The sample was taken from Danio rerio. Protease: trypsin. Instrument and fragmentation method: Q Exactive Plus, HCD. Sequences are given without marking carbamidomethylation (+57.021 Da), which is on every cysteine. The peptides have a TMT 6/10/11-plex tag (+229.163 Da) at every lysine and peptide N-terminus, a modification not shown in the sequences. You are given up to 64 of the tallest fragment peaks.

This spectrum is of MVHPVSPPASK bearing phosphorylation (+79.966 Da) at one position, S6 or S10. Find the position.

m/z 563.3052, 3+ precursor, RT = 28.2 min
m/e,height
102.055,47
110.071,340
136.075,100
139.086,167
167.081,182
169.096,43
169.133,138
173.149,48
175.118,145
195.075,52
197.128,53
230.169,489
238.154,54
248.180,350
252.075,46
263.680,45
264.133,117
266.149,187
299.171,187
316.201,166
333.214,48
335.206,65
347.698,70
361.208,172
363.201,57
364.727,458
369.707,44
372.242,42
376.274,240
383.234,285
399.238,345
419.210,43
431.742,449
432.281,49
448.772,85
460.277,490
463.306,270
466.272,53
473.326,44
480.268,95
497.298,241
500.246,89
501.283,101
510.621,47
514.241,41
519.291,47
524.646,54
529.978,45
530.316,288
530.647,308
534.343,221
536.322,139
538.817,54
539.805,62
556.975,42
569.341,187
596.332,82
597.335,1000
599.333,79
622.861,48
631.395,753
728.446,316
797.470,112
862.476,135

The site that agrees with y5^2 at 364.727, y4 at 631.395 and y5 at 728.446 is S6 and not S10. The modification is assigned to S6: MVHPVS[+79.9663]PPASK.

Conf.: 0.99
Fragment annotation:
110.071 immonium H
169.096 internal PA
169.133 internal PV-28
197.128 internal PV
230.169 whole tag
266.149 internal PPA
299.171 b3^2
316.201 y4^2
333.214 a1
347.698 b4^2
361.208 b1
364.727 y5^2
376.274 y1
399.238 y6-98^2
431.742 b6-98^2
432.281 a2
448.772 y7-98^2
460.277 b2
463.306 y2
480.268 b7-98^2
497.298 y8-98^2
530.647 prec-98^3
534.343 y3
569.341 a3
597.335 b3
631.395 y4
728.446 y5
797.470 y6-98
862.476 b6-98